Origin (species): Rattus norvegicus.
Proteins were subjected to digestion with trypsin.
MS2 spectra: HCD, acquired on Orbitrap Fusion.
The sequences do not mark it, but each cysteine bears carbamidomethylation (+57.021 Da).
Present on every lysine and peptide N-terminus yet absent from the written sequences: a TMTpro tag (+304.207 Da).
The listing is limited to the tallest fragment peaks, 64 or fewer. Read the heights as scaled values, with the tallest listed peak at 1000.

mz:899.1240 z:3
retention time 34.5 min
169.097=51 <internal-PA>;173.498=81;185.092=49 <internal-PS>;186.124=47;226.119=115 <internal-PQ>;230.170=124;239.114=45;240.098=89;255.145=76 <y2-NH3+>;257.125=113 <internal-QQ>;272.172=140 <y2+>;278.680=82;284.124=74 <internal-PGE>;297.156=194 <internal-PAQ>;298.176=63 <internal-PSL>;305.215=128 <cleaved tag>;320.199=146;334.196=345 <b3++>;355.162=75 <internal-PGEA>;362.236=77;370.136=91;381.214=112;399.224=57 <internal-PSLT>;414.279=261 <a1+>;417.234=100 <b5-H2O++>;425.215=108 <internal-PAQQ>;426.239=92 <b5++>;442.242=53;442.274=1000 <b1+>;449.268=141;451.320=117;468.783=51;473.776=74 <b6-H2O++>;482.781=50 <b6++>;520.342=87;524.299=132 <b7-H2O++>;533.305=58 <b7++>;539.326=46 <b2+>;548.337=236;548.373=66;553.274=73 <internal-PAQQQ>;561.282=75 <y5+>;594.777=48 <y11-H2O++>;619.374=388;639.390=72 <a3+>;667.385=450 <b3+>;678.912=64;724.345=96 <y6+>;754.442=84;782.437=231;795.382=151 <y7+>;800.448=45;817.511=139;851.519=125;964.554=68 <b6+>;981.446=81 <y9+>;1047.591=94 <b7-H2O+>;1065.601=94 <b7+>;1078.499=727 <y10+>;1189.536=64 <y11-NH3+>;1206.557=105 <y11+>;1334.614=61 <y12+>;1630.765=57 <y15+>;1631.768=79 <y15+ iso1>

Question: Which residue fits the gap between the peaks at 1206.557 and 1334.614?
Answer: Spacing 128.057 -> glutamine (Q), residue mass 128.059.

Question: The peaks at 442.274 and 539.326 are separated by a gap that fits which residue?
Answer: That is a gap of 97.052, so it matches proline (P) (residue mass 97.053).

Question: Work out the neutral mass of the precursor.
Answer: That works out to 2694.350 Da: (m/z − 1.00728) × 3.

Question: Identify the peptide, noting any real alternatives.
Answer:
1. HPQPSLTPAQQQPGEAYSAMPR (confident)